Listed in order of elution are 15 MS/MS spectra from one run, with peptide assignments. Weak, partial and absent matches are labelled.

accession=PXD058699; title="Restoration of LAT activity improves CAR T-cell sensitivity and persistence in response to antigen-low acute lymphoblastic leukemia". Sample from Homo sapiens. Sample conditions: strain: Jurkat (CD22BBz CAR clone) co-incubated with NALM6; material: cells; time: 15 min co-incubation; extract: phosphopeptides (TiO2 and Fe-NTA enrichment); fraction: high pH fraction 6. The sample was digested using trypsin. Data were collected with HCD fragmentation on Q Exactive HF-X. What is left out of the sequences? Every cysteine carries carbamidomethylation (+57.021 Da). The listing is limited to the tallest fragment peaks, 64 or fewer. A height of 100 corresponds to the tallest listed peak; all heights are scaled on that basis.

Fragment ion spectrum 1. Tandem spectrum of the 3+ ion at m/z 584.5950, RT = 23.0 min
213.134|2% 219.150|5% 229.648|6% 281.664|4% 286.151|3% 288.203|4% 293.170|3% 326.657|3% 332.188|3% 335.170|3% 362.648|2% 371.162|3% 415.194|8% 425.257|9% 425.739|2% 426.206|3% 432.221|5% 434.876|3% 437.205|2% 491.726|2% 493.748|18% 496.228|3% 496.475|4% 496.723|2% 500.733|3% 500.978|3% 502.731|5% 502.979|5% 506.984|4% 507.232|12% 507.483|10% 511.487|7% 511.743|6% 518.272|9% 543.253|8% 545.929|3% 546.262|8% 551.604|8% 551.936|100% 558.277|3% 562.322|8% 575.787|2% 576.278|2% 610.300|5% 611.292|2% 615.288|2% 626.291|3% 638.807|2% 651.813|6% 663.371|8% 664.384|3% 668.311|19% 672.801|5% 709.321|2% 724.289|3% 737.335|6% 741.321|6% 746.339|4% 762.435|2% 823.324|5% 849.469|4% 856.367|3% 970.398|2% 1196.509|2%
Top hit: FR[+6.0201]DQDLAS[+79.9663]CDR[+6.0201]DR[+6.0201]
Est. probability: 99%
PTMs: a heavy SILAC label on R2, phosphorylation on S8, a heavy SILAC label on R11 and a heavy SILAC label on R13
Elemental formula: C47[13C]18H105N24O28PS
Monoisotopic mass: 1750.7592 Da
Share of listed intensity explained: 41%
Annotated peaks: 229.648: y3^2, 668.311: b5, 437.205: y7-H3PO4^2, 493.748: y8-H3PO4^2, 615.288: y10-H3PO4^2, 672.801: y11-H3PO4^2, 293.170: b2-NH3, 1196.509: b10-H3PO4, 737.335: b12-H3PO4^2, 551.936: parent-H3PO4^3

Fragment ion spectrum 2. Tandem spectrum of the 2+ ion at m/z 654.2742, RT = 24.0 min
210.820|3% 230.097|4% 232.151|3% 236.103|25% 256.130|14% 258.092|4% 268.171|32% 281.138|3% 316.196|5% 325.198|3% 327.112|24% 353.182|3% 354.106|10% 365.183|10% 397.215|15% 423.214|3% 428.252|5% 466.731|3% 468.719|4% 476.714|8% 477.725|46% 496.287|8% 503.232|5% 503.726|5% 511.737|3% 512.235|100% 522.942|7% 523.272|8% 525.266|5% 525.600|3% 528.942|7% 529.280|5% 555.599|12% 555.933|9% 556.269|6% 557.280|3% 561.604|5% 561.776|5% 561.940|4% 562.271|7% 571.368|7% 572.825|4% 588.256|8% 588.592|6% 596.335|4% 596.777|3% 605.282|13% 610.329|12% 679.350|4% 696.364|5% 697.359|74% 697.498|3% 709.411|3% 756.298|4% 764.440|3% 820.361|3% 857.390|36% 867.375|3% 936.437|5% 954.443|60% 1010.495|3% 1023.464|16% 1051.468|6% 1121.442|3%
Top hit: SVS[+79.9663]PCSNVESR[+6.0201]
Est. probability: 99%
PTMs: phosphorylation on S3 and a heavy SILAC label on R11
Elemental formula: C41[13C]6H81N16O23PS
Monoisotopic mass: 1306.5320 Da
Share of listed intensity explained: 65%
Annotated peaks: 268.171: y2, 397.215: y3, 496.287: y4, 610.329: y5, 697.359: y6, 857.390: y7, 954.443: y8, 477.725: y8^2, 1121.442: y9, 354.106: b3, 679.350: y6-H2O, 936.437: y8-H2O, 468.719: y8-H2O^2, 1023.464: y9-H3PO4, 512.235: y9-H3PO4^2, 561.776: y10-H3PO4^2, 256.130: b3-H3PO4, 353.182: b4-H3PO4, 605.282: parent-H3PO4^2, 230.097: internal-PC-CO, 258.092: internal-PC

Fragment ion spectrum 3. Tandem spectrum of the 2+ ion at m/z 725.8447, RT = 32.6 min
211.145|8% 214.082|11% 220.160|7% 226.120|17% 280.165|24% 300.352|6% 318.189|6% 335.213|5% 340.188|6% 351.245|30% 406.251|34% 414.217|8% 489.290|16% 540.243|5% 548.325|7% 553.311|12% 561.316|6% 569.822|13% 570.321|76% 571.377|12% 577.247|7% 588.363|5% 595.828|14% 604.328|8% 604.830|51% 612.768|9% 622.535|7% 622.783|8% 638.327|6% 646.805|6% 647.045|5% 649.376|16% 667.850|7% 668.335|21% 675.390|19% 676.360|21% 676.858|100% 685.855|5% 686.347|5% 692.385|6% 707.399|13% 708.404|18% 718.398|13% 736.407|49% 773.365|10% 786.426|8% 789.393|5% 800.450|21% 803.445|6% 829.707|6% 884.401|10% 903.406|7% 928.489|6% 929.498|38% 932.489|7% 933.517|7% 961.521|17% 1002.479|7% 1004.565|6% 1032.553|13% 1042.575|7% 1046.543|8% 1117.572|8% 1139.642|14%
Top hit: SGS[+79.9663]PLEK[+4.0251]DSDGLR[+6.0201]
Est. probability: 95%
PTMs: phosphorylation on S3, a SILAC label on K7 and a heavy SILAC label on R13
Elemental formula: C49[13C]6H90[2H]4N17O26P
Monoisotopic mass: 1449.6746 Da
Share of listed intensity explained: 43%
Annotated peaks: 351.245: y3, 553.311: y5, 668.335: y6, 800.450: y7, 929.498: y8, 1042.575: y9, 1139.642: y10, 570.321: y10^2, 561.316: y10-H2O^2, 604.830: y11-H3PO4^2, 214.082: b3-H3PO4, 1002.479: b10-H3PO4, 676.858: parent-H3PO4^2, 211.145: internal-PL, 340.188: internal-PLE

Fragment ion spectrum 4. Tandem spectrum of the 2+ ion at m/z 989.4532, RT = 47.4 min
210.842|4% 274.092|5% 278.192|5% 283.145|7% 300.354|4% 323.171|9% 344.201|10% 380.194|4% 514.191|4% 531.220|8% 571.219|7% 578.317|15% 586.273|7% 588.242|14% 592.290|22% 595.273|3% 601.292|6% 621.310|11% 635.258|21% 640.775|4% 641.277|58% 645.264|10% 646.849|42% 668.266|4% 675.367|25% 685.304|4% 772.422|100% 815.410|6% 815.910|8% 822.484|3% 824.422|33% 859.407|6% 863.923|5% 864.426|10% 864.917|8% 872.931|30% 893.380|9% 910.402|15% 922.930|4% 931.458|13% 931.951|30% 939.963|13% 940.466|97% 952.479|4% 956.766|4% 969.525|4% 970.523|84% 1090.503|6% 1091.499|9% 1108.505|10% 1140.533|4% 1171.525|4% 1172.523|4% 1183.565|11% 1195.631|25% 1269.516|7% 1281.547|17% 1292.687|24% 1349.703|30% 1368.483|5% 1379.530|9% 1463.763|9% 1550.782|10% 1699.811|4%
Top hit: YS[+79.9663]PSNGPPQPTPPPHYR[+6.0201]
Est. probability: 99%
PTMs: phosphorylation on S2 and a heavy SILAC label on R17
Elemental formula: C80[13C]6H123N24O28P
Monoisotopic mass: 1976.8878 Da
Share of listed intensity explained: 61%
Annotated peaks: 344.201: y2, 578.317: y4, 675.367: y5, 772.422: y6, 970.523: y8, 1195.631: y10, 1292.687: y11, 646.849: y11^2, 1349.703: y12, 1463.763: y13, 1550.782: y14, 824.422: y15^2, 815.410: y15-H2O^2, 815.910: y15-NH3^2, 531.220: b5-H3PO4, 588.242: b6-H3PO4, 685.304: b7-H3PO4, 910.402: b9-H3PO4, 1108.505: b11-H3PO4, 940.466: parent-H3PO4^2, 323.171: internal-PPQ, 380.194: internal-GPPQ, 592.290: internal-PPPHY

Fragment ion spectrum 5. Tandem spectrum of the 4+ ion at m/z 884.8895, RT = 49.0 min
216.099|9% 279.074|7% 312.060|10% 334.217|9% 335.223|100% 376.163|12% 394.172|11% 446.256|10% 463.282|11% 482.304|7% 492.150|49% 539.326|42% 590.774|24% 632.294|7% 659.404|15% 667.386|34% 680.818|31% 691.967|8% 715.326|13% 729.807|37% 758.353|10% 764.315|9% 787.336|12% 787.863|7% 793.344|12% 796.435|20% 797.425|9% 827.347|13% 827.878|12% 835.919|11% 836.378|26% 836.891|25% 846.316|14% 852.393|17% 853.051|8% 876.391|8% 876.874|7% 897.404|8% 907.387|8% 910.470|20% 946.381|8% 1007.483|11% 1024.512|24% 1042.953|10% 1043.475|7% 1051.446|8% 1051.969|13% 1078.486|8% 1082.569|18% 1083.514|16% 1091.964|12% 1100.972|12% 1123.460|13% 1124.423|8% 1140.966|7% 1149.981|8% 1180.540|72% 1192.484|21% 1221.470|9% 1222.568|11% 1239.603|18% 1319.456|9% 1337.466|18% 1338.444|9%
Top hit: EER[+6.0201]EQDNSES[+79.9663]PNGR[+6.0201]TS[+79.9663]PLVSQNNEQGSTLR[+6.0201]
Est. probability: 70%
Also possible: EER[+6.0201]EQDNSES[+79.9663]PNGR[+6.0201]T[+79.9663]SPLVSQNNEQGSTLR[+6.0201] (confidence 10%); EER[+6.0201]EQDNSESPNGR[+6.0201]T[+79.9663]S[+79.9663]PLVSQNNEQGSTLR[+6.0201] (confidence 5%); none of these (confidence 15%)
The doubt is over which residue is modified.
Annotated peaks (best match): 482.304: y4, 539.326: y5, 667.386: y6, 796.435: y7, 910.470: y8, 1024.512: y9, 1239.603: y11, 793.344: b6, 907.387: b7, 1123.460: b9, 1007.483: y9-NH3, 1222.568: y11-NH3, 1192.484: b10-H3PO4, 1140.966: b19-NH3^2

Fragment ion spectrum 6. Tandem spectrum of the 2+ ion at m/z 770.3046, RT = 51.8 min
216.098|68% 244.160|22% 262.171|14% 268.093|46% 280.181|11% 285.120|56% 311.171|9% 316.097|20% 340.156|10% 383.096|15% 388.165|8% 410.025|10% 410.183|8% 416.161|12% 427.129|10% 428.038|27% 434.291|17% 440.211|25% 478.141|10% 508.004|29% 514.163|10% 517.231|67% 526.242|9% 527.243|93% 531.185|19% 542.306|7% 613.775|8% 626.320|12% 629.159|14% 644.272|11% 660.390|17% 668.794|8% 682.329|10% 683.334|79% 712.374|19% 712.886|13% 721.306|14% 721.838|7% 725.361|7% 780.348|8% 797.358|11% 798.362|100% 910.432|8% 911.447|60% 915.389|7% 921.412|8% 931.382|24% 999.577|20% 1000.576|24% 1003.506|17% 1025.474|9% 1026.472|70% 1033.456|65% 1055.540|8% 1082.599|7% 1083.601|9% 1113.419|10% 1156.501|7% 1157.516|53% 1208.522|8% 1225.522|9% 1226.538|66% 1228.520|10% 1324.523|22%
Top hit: SQS[+79.9663]MDIDGVSCEK[+4.0251]
Est. probability: 99%
PTMs: phosphorylation on S3 and a SILAC label on K13
Elemental formula: C56H91[2H]4N16O28PS2
Monoisotopic mass: 1538.5932 Da
Share of listed intensity explained: 55%
Annotated peaks: 280.181: y2, 440.211: y3, 527.243: y4, 626.320: y5, 683.334: y6, 798.362: y7, 911.447: y8, 1026.472: y9, 1157.516: y10, 1324.523: y11, 216.098: b2, 383.096: b3, 629.159: b5, 262.171: y2-H2O, 780.348: y7-H2O, 1226.538: y11-H3PO4, 613.775: y11-H3PO4^2, 285.120: b3-H3PO4, 416.161: b4-H3PO4, 531.185: b5-H3PO4, 644.272: b6-H3PO4, 915.389: b9-H3PO4

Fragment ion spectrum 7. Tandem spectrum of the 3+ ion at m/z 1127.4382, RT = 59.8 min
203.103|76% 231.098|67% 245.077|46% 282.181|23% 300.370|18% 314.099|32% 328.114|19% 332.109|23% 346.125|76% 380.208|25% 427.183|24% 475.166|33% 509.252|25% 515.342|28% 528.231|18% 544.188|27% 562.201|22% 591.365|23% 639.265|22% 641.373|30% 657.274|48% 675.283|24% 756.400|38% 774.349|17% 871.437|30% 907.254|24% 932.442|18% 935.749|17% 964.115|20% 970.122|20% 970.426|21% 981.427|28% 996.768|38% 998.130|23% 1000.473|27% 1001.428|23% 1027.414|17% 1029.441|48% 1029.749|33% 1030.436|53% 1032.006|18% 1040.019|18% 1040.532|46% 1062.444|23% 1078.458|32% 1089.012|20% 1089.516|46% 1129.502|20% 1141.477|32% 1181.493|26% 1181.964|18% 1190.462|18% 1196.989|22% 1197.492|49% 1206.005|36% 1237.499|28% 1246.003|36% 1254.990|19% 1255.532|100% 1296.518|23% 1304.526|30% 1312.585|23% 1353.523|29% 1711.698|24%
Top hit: TEDESLVENNDNIDET[+79.9663]EGS[+79.9663]EEDDK[+4.0251]ENDK[+4.0251]
Est. probability: 99%
PTMs: phosphorylation on T16, phosphorylation on S19, a SILAC label on K24 and a SILAC label on K28
Elemental formula: C125H188[2H]8N34O71P2
Monoisotopic mass: 3379.2749 Da
Share of listed intensity explained: 42%
Annotated peaks: 380.208: y3, 509.252: y4, 641.373: y5, 756.400: y6, 871.437: y7, 1000.473: y8, 1129.502: y9, 1296.518: y10, 1353.523: y11, 231.098: b2, 346.125: b3, 475.166: b4, 562.201: b5, 675.283: b6, 774.349: b7, 1190.462: y20-H3PO4^2, 1254.990: y21-H3PO4^2, 1304.526: y22-H3PO4^2, 328.114: b3-H2O, 544.188: b5-H2O, 657.274: b6-H2O, 203.103: a2, 245.077: internal-ED, 314.099: internal-DES-H2O, 332.109: internal-DES

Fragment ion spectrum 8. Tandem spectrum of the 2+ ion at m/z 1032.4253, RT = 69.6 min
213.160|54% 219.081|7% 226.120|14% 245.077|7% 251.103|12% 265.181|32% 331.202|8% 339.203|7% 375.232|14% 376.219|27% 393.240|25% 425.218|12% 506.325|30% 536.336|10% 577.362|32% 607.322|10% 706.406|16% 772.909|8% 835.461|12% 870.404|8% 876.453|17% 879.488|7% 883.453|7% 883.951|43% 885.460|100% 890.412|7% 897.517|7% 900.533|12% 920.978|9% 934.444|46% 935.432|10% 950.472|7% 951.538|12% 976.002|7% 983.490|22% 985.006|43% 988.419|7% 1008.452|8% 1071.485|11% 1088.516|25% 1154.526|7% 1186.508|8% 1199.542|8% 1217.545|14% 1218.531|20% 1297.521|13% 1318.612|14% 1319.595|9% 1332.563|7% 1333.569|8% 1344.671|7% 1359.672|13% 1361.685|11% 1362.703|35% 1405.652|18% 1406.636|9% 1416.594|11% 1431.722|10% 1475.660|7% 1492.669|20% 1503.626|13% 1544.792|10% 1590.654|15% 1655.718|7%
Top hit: VLYSSTES[+79.9663]S[+79.9663]DEEALQNK[+4.0251]
Est. probability: 50%
Also possible: VLYSST[+79.9663]ES[+79.9663]SDEEALQNK[+4.0251] (confidence 20%); VLYSST[+79.9663]ESS[+79.9663]DEEALQNK[+4.0251] (confidence 15%); VLYSS[+79.9663]TES[+79.9663]SDEEALQNK[+4.0251] (confidence 5%)
The doubt is over which residue is modified.
Annotated peaks (best match): 265.181: y2, 393.240: y3, 506.325: y4, 577.362: y5, 706.406: y6, 950.472: y8, 213.160: b2, 376.219: b3, 375.232: y3-H2O, 1186.508: y10-H3PO4, 1416.594: y12-H3PO4, 1503.626: y13-H3PO4, 1590.654: y14-H3PO4

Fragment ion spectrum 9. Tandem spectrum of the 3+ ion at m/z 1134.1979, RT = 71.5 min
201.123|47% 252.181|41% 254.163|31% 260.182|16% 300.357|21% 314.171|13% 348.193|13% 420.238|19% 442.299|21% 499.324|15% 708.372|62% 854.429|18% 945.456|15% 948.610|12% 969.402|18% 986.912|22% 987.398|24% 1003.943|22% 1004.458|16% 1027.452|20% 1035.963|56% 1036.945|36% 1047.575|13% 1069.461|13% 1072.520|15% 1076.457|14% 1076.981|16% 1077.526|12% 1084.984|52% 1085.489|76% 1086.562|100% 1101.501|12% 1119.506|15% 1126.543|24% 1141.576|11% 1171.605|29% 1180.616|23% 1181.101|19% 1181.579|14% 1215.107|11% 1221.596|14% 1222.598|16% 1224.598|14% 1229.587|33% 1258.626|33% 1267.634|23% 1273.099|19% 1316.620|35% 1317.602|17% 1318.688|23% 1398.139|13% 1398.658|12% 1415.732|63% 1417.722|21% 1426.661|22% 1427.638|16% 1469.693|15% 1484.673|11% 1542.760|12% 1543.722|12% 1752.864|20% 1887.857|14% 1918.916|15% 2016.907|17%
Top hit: TVFSNGYSSPSMR[+6.0201]PDVSS[+79.9663]PPSSSSTATTGPPPK[+4.0251]
Est. probability: 40%
Also possible: TVFSNGYSSPS[+79.9663]MR[+6.0201]PDVSSPPSSSSTATTGPPPK[+4.0251] (confidence 30%); TVFSNGYSSPSMR[+6.0201]PDVS[+79.9663]SPPSSSSTATTGPPPK[+4.0251] (confidence 15%); none of these (confidence 15%)
The doubt is over which residue is modified.
Annotated peaks (best match): 442.299: y4, 499.324: y5, 1047.575: y11, 1318.688: y14, 1415.732: y15, 708.372: y15^2, 1229.587: y24^2, 1273.099: y25^2, 1316.620: y26^2, 1398.139: y27^2, 1426.661: y28^2, 201.123: b2, 348.193: b3, 1180.616: y24-H3PO4^2, 1267.634: y26-H3PO4^2, 1887.857: b18-H3PO4

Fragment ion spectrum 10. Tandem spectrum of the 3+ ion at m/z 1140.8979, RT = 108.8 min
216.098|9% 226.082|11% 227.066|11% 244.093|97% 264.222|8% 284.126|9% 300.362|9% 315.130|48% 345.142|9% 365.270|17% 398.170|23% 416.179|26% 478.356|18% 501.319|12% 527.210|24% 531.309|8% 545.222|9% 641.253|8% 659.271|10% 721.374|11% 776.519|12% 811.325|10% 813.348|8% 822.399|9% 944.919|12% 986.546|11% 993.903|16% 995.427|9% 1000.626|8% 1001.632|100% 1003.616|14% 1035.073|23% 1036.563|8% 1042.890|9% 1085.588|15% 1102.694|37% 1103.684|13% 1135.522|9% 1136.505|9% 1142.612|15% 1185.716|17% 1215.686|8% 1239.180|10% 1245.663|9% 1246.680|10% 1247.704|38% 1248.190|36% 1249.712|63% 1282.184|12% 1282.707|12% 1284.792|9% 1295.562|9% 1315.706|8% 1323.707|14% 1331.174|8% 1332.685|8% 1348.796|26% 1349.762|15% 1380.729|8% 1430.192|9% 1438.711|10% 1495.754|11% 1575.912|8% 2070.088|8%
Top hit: DQATENTS[+79.9663]PLNTPHTSANLVM[+15.9949]TPQGQLLTLK[+4.0251]
Est. probability: 98%
PTMs: phosphorylation on S8, oxidation on M21 and a SILAC label on K31
Elemental formula: C141H231[2H]4N40O54PS
Monoisotopic mass: 3419.6582 Da
Share of listed intensity explained: 62%
Annotated peaks: 264.222: y2, 365.270: y3, 478.356: y4, 776.519: y7, 1001.632: y9, 501.319: y9^2, 1249.712: y11, 1348.796: y12, 1575.912: y14, 986.546: y18^2, 1035.073: y19^2, 1085.588: y20^2, 1142.612: y21^2, 1331.174: y24^2, 244.093: b2, 315.130: b3, 416.179: b4, 545.222: b5, 659.271: b6, 1185.716: y11-CH4SO, 1284.792: y12-CH4SO, 1239.180: y23-NH3^2, 1282.184: y24-H3PO4^2, 226.082: b2-H2O, 227.066: b2-NH3, 398.170: b4-H2O, 527.210: b5-H2O, 641.253: b6-H2O, 216.098: a2, 345.142: internal-TEN

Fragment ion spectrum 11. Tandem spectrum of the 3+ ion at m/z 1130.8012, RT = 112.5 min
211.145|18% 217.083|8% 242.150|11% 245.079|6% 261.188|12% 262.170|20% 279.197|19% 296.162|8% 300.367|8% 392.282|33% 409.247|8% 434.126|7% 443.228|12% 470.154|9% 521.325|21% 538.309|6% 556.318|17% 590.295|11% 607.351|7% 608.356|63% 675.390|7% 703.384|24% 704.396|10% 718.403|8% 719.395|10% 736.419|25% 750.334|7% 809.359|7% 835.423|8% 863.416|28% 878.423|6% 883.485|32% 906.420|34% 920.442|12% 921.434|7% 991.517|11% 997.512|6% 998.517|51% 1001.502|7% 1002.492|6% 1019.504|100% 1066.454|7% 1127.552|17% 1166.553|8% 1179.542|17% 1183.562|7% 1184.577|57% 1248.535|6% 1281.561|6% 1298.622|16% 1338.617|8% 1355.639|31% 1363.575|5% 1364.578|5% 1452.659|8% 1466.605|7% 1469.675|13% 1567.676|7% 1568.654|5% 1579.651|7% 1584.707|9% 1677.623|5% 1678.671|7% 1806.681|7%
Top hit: LPPTFFCGVCSDT[+79.9663]DEDNGNGEDFQSELQK[+4.0251]
Est. probability: 55%
Also possible: LPPTFFCGVCS[+79.9663]DTDEDNGNGEDFQSELQK[+4.0251] (confidence 45%)
The doubt is over which residue is modified.
Annotated peaks (best match): 279.197: y2, 392.282: y3, 521.325: y4, 608.356: y5, 736.419: y6, 883.485: y7, 998.517: y8, 1127.552: y9, 1184.577: y10, 1298.622: y11, 1355.639: y12, 1469.675: y13, 1584.707: y14, 211.145: b2, 409.247: b4, 556.318: b5, 703.384: b6, 863.416: b7, 920.442: b8, 1019.504: b9, 1179.542: b10, 1677.623: b14, 1806.681: b15, 261.188: y2-H2O, 262.170: y2-NH3, 718.403: y6-H2O, 719.395: y6-NH3, 1338.617: y12-NH3, 1452.659: y13-NH3, 1567.676: y14-NH3, 538.309: b5-H2O, 1001.502: b9-H2O, 1363.575: b12-H2O, 1579.651: b14-H3PO4, 675.390: a6, 835.423: a7, 991.517: a9, 217.083: internal-SE, 242.150: internal-LQ, 245.079: internal-DE, 296.162: internal-PPT, 443.228: internal-PPTF, 590.295: internal-PPTFF, 750.334: internal-PPTFFC, 1364.578: b12-H2O 13C

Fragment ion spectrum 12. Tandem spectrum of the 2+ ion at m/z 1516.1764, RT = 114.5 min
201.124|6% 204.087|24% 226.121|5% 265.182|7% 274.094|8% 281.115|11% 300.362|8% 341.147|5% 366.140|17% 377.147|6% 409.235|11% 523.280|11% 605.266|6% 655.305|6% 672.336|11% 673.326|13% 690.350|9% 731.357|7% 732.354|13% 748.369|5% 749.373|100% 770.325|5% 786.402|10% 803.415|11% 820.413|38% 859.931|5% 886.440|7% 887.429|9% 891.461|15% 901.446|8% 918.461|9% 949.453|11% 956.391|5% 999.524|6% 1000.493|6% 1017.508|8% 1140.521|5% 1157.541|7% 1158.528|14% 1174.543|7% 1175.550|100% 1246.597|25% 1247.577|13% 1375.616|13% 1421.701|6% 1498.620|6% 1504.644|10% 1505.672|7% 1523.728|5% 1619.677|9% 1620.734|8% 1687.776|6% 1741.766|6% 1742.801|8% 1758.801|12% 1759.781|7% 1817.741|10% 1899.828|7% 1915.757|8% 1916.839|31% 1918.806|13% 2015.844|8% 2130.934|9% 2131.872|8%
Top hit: ISIFDNLDVVS[+79.9663]EDEEAPEEAPENGSNK[+4.0251]
Est. probability: 99%
PTMs: phosphorylation on S11 and a SILAC label on K27
Elemental formula: C124H188[2H]4N31O55P
Monoisotopic mass: 3030.3169 Da
Share of listed intensity explained: 71%
Annotated peaks: 265.182: y2, 409.235: y4, 523.280: y5, 749.373: y7, 820.413: y8, 949.453: y9, 1175.550: y11, 1246.597: y12, 1375.616: y13, 1504.644: y14, 1619.677: y15, 1915.757: y17, 201.124: b2, 690.350: b6, 803.415: b7, 918.461: b8, 1017.508: b9, 731.357: y7-H2O, 732.354: y7-NH3, 1157.541: y11-H2O, 1158.528: y11-NH3, 1817.741: y17-H3PO4, 1916.839: y18-H3PO4, 2130.934: y20-H3PO4, 672.336: b6-H2O, 673.326: b6-NH3, 786.402: b7-NH3, 901.446: b8-NH3, 999.524: b9-H2O, 1000.493: b9-NH3, 1687.776: b15-H3PO4, 1758.801: b16-H3PO4, 341.147: internal-PEN, 366.140: internal-VVS[+79.9663], 377.147: internal-FDN

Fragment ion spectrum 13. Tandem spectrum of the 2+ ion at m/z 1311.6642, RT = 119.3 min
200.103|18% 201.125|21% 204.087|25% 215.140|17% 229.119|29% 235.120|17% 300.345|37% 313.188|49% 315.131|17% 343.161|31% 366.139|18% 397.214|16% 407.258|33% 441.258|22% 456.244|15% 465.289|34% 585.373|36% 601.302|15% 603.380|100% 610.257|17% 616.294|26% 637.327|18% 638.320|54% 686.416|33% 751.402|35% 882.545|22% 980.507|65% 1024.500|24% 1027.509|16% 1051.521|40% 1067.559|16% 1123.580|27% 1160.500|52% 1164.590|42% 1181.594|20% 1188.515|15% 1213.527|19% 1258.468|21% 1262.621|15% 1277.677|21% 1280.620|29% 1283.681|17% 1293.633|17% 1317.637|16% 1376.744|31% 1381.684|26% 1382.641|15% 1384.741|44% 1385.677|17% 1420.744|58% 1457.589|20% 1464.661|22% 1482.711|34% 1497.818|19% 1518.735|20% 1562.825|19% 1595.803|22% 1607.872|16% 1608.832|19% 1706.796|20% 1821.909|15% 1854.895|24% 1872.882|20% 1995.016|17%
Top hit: QAIINDLMQLTAENSPVT[+79.9663]PVGAQK[+4.0251]
Est. probability: 99%
PTMs: phosphorylation on T18 and a SILAC label on K24
Elemental formula: C109H181[2H]4N30O40PS
Monoisotopic mass: 2621.3074 Da
Share of listed intensity explained: 50%
Annotated peaks: 407.258: y4, 603.380: y6, 980.507: y9, 1067.559: y10, 1181.594: y11, 1381.684: y13, 1482.711: y14, 1595.803: y15, 1854.895: y17, 200.103: b2, 313.188: b3, 1027.509: b9, 686.416: y7-H3PO4, 882.545: y9-H3PO4, 1283.681: y13-H3PO4, 1384.741: y14-H3PO4, 1497.818: y15-H3PO4, 1706.796: y16-NH3, 637.327: b6-H2O, 638.320: b6-NH3, 751.402: b7-NH3, 1123.580: b10-NH3, 1821.909: b17-NH3, 201.125: internal-DL-CO, 215.140: internal-LT, 229.119: internal-DL, 315.131: internal-AEN, 343.161: internal-IND, 456.244: internal-IIND

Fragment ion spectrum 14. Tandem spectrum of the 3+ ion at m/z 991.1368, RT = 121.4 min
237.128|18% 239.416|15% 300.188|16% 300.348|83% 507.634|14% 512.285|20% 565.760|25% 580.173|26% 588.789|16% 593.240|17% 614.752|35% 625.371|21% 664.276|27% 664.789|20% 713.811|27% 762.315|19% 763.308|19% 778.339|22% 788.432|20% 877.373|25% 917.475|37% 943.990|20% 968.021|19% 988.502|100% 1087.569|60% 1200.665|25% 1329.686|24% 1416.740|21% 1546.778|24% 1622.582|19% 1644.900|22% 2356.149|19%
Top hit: R[+6.0201]HS[+79.9663]PES[+79.9663]PSIAVVESELVAEYITTER[+6.0201]
Est. probability: 90%
Also possible: R[+6.0201]HS[+79.9663]PESPS[+79.9663]IAVVESELVAEYITTER[+6.0201] (confidence 5%)
The doubt is over which residue is modified.
PTMs: a heavy SILAC label on R1, phosphorylation on S3, phosphorylation on S6 and a heavy SILAC label on R25
Elemental formula: C109[13C]12H197N33O49P2
Monoisotopic mass: 2970.3816 Da
Share of listed intensity explained: 60%
Annotated peaks (best match): 512.285: y4, 625.371: y5, 788.432: y6, 917.475: y7, 988.502: y8, 1087.569: y9, 1200.665: y10, 1329.686: y11, 1416.740: y12, 300.188: b2, 614.752: b10^2, 664.276: b11^2, 713.811: b12^2, 778.339: b13^2, 762.315: b6-H3PO4, 565.760: b10-H3PO4^2, 877.373: b15-H2O^2

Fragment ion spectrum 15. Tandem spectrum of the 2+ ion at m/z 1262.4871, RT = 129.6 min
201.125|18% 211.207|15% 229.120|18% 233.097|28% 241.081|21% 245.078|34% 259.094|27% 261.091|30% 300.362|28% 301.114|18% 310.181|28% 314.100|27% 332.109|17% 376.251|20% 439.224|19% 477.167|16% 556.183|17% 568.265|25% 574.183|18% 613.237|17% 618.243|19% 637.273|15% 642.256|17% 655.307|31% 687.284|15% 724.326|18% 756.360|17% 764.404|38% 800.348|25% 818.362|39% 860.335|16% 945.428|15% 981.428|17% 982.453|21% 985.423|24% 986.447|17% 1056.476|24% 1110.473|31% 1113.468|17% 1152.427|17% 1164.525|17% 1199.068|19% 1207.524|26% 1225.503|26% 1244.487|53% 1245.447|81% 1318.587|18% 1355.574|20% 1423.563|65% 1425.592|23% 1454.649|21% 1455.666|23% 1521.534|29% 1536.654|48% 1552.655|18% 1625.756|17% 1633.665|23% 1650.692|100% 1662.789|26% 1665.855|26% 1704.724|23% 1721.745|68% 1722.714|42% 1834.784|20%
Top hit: EMDESLANLS[+79.9663]EDEYYSEEER[+6.0201]
Est. probability: 99%
PTMs: phosphorylation on S10 and a heavy SILAC label on R20
Elemental formula: C94[13C]6H149N24O48PS
Monoisotopic mass: 2522.9616 Da
Share of listed intensity explained: 49%
Annotated peaks: 310.181: y2, 439.224: y3, 568.265: y4, 655.307: y5, 818.362: y6, 981.428: y7, 1110.473: y8, 1225.503: y9, 1521.534: y11, 261.091: b2, 800.348: y6-H2O, 1423.563: y11-H3PO4, 1536.654: y12-H3PO4, 1650.692: y13-H3PO4, 1721.745: y14-H3PO4, 1834.784: y15-H3PO4, 574.183: b5-H2O, 985.423: b9-H2O, 1152.427: b10-H2O, 233.097: a2, 201.125: internal-SL, 241.081: internal-EE-H2O, 245.078: internal-DE, 259.094: internal-EE, 314.100: internal-DES-H2O, 332.109: internal-DES